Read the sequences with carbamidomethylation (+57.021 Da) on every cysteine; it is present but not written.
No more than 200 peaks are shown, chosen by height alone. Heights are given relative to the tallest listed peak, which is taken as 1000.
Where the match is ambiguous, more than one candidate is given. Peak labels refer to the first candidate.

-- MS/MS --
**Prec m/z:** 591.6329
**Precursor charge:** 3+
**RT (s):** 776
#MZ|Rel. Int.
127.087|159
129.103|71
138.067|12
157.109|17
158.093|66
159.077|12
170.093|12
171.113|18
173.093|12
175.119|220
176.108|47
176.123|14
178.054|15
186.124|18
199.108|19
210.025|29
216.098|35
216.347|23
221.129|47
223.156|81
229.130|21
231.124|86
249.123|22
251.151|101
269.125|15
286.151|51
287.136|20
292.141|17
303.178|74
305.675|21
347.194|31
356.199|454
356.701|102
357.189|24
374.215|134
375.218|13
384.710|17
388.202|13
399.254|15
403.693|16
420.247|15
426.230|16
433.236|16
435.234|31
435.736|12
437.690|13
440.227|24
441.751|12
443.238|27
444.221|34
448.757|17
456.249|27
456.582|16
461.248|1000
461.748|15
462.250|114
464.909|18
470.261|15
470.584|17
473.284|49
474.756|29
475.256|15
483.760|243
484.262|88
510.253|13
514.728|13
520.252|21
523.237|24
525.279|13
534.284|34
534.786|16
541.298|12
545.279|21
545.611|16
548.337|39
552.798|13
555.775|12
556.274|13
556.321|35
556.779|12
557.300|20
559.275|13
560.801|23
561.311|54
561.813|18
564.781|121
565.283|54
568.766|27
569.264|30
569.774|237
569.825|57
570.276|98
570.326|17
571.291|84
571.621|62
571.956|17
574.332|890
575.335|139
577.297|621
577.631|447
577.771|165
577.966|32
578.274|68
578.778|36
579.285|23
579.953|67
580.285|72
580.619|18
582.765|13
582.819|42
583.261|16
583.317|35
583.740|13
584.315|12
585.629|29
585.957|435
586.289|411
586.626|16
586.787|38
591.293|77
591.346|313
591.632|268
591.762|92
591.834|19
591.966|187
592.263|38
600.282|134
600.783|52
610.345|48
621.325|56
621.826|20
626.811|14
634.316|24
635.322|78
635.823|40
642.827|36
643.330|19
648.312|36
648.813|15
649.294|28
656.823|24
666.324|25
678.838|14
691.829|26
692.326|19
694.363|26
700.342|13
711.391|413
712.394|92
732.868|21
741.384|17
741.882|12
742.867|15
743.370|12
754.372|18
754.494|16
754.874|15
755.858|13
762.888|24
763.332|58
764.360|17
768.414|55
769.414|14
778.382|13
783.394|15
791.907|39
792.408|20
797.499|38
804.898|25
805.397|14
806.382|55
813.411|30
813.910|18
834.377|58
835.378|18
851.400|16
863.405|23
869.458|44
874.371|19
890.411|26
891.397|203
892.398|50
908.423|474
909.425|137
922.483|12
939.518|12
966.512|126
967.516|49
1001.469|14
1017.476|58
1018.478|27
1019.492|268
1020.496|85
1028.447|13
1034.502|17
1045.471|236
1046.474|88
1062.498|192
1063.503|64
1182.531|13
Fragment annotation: 175.12 (y1 +R), 303.18 (y3 +GA), 374.22 (y4 +A), 461.25 (y5 +S), 231.12 (y5 2+), 574.33 (y6 +L), 711.39 (y7 +H), 356.20 (y7 2+), 441.75 (y8 2+ +K(carb)), 939.52 (y9 +G), 470.26 (y9 2+), 470.58 (y13 3+), 762.89 (y14 2+ +D), 813.41 (y15 2+ +T), 249.12 (b2 +FT), 520.25 (b4 +DR), 649.29 (b5 +E), 763.33 (b6 +N), 834.38 (b7 +A), 891.40 (b8 +G), 1062.50 (b9 +K(carb)), 600.28 (b10 2+ +H), 656.82 (b11 2+ +L), 700.34 (b12 2+ +S), 157.11 (y1-H2O), 158.09 (y1-NH3), 229.13 (y2-NH3), 286.15 (y3-NH3), 357.19 (y4-NH3), 443.24 (y5-H2O), 444.22 (y5-NH3), 556.32 (y6-H2O), 557.30 (y6-NH3), 694.36 (y7-NH3), 347.19 (y7-H2O 2+), 433.24 (y8-NH3 2+), 922.48 (y9-NH3), 754.37 (y14-NH3 2+), 804.90 (y15-NH3 2+), 874.37 (b8-NH3), 437.69 (b8-NH3 2+), 1045.47 (b9-NH3), 523.24 (b9-NH3 2+), 1182.53 (b10-NH3), 648.31 (b11-NH3 2+), 691.83 (b12-NH3 2+), 755.86 (b14-NH3 2+), 221.13 (a2), 806.38 (a7), 863.41 (a8), 1034.50 (a9), 585.63 (precursor-H2O 3+), 585.96 (precursor-NH3 3+), 591.63 (precursor 3+), 159.08 (internal SA), 216.10 (internal SAG), 223.16 (internal HL-CO), 251.15 (internal HL), 287.14 (internal SAGA), 176.12 (y1 M+1), 356.70 (y7 2+ M+1), 375.22 (y4 M+1), 462.25 (y5 M+1), 575.34 (y6 M+1), 586.29 (precursor-NH3 3+ M+1), 586.63 (precursor-NH3 3+ M+2), 591.97 (precursor 3+ M+1), 600.78 (b10 2+ M+1), 648.81 (b11-NH3 2+ M+1), 692.33 (b12-NH3 2+ M+1), 712.39 (y7 M+1), 754.87 (y14-NH3 2+ M+1), 805.40 (y15-NH3 2+ M+1), 813.91 (y15 2+ M+1), 835.38 (b7 M+1), 892.40 (b8 M+1), 1046.47 (b9-NH3 M+1), 1063.50 (b9 M+1)
Rank 1: FTDRENAGK(carb)HLSAGAR
Conf.: probable
Could also be: none
Intensity explained: 53% | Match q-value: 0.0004 | Measured neutral mass: 1771.877 Da

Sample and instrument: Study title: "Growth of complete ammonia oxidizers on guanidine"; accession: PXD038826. Species of origin: Candidatus Nitrospira inopinata. Protease: trypsin. The instrument was Q Exactive HF, and the fragmentation method was HCD.